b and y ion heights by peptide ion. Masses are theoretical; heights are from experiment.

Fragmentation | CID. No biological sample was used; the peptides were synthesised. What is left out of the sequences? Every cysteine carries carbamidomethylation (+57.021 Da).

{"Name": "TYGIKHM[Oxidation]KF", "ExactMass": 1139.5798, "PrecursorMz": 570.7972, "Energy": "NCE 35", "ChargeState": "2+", "data": [[265.118, 14, "b2"], [294.181, 5, "y2"], [322.140, 15, "b3"], [424.210, 2, "b7²⁺"], [435.224, 11, "b4"], [438.742, 35, "y7²⁺"], [441.217, 9, "y3"], [488.258, 100, "b8²⁺"], [520.273, 12, "y8²⁺"], [563.319, 3, "b5"], [578.276, 9, "y4"], [700.378, 2, "b6"], [706.370, 18, "y5"], [819.455, 3, "y6"], [847.413, 8, "b7"], [876.476, 18, "y7"]]}

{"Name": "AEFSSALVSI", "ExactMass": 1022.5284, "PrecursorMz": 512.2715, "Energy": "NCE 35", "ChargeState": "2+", "data": [[201.087, 6, "b2"], [219.134, 53, "y2"], [318.202, 29, "y3"], [348.155, 4, "b3"], [431.286, 37, "y4"], [435.187, 7, "b4"], [522.219, 4, "b5"], [589.356, 9, "y6"], [593.257, 38, "b6"], [676.388, 5, "y7"], [706.341, 55, "b7"], [805.409, 100, "b8"], [823.456, 6, "y8"], [892.441, 23, "b9"]]}

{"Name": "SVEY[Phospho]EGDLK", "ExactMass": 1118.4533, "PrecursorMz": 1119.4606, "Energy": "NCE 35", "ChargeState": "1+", "data": [[432.245, 18, "y4"], [559.180, 21, "b4"], [561.288, 9, "y5"], [688.223, 17, "b5"], [745.244, 4, "b6"], [804.318, 31, "y6"], [860.271, 100, "b7"], [933.360, 12, "y7"], [973.355, 29, "b8"], [1032.429, 3, "y8"]]}

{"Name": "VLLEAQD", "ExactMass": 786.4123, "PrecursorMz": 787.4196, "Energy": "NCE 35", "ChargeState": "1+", "data": [[262.103, 4, "y2"], [326.244, 6, "b3"], [333.140, 8, "y3"], [455.286, 29, "b4"], [462.183, 12, "y4"], [526.324, 54, "b5"], [575.267, 39, "y5"], [654.382, 100, "b6"], [688.351, 7, "y6"]]}